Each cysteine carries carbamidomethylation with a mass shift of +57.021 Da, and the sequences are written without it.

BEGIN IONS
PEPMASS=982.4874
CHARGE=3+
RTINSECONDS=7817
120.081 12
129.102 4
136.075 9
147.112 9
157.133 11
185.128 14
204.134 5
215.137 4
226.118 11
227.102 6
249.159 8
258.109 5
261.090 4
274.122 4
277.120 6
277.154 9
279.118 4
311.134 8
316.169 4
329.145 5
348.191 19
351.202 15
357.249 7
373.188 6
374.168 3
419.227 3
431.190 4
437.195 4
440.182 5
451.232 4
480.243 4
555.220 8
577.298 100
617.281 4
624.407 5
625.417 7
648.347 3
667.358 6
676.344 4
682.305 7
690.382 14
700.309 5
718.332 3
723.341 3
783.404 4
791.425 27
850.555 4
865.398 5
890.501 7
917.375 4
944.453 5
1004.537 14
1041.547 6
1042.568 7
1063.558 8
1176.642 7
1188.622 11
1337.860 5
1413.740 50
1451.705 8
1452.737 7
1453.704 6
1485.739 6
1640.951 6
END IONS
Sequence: ALESDTTFSSIGATIADNFNVTLPEFGK
Match confidence: confident
Close rivals: none
Modified residues: none
Molecular formula: C131H201N31O46
Calculated monoisotopic mass: 2944.4342 Da
Error: +2.1 ppm
Explained intensity: 49%
Protein's organism: Staphylococcus aureus
Neutral mass: 2944.440 Da
Specificity: one end was not made by the enzyme
Annotation:
147.11 → y1+
204.13 → y2+
351.20 → y3+
480.24 → y4+
577.30 → y5+
690.38 → y6+
791.43 → y7+
890.50 → y8+
1004.54 → y9+
1451.71 → y13+
185.13 → b2+
617.28 → b6+
718.33 → b7+
865.40 → b8+
129.10 → y1-H2O+
700.31 → b7-H2O+
157.13 → a2+
215.14 → int. TI
227.10 → int. PE
277.12 → int. EF
374.17 → int. PEF
431.19 → int. PEFG
120.08 → immonium F

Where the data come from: The sample comes from Staphylococcus aureus. Enzyme used for proteolysis: trypsin. Acquisition instrument: Orbitrap Fusion Lumos.